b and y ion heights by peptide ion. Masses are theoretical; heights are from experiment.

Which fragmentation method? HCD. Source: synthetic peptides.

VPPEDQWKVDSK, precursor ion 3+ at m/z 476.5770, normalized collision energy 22
664.828 | 19 y11(2+) / 616.301 | 100 y10(2+) / 597.793 | 8 b10(2+) / 234.145 | 13 y2 / 197.128 | 16 b2

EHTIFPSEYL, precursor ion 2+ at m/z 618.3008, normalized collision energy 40
941.436 | 6 b8 / 812.394 | 4 b7 / 628.309 | 57 b5 / 608.293 | 3 y5 / 481.241 | 51 b4 / 368.156 | 100 b3 /
295.165 | 49 y2 / 267.109 | 99 b2 / 132.102 | 37 y1

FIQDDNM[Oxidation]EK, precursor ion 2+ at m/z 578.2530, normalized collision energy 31
1008.430 | 8 y8 / 895.346 | 100 y7 / 767.288 | 62 y6 / 652.261 | 22 y5 / 537.234 | 19 y4 / 504.719 | 8 y8(2+) /
448.177 | 10 y7(2+) / 423.191 | 9 y3 / 389.218 | 6 b3 / 276.155 | 5 y2 / 261.160 | 34 b2 / 147.113 | 5 y1

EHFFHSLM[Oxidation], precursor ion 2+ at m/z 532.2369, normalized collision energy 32
898.421 | 3 b7 / 797.365 | 52 y6 / 785.337 | 12 b6 / 698.305 | 13 b5 / 650.297 | 20 y5 / 561.246 | 9 b4 /
503.228 | 27 y4 / 467.716 | 30 y7(2+) / 449.714 | 4 b7(2+) / 414.177 | 32 b3 / 393.172 | 21 b6(2+) / 366.169 | 9 y3 /
349.656 | 16 b5(2+) / 279.137 | 27 y2 / 267.109 | 76 b2 / 166.053 | 100 y1

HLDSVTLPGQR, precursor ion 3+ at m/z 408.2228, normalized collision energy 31
671.383 | 5 y6 / 653.325 | 11 b6 / 570.336 | 6 y5 / 552.278 | 8 b5 / 457.252 | 100 y4 / 453.209 | 17 b4 /
366.177 | 8 b3 / 360.199 | 25 y3 / 327.166 | 2 b6(2+) / 303.178 | 3 y2 / 251.150 | 21 b2 / 229.130 | 35 y4(2+) /
175.119 | 11 y1

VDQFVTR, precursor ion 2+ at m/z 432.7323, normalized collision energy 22
765.389 | 99 y6 / 650.362 | 100 y5 / 589.298 | 4 b5 / 522.303 | 90 y4 / 490.230 | 9 b4 / 383.198 | 7 y6(2+) /
375.235 | 49 y3 / 343.161 | 29 b3 / 325.685 | 37 y5(2+) / 276.167 | 33 y2 / 215.103 | 55 b2 / 175.119 | 9 y1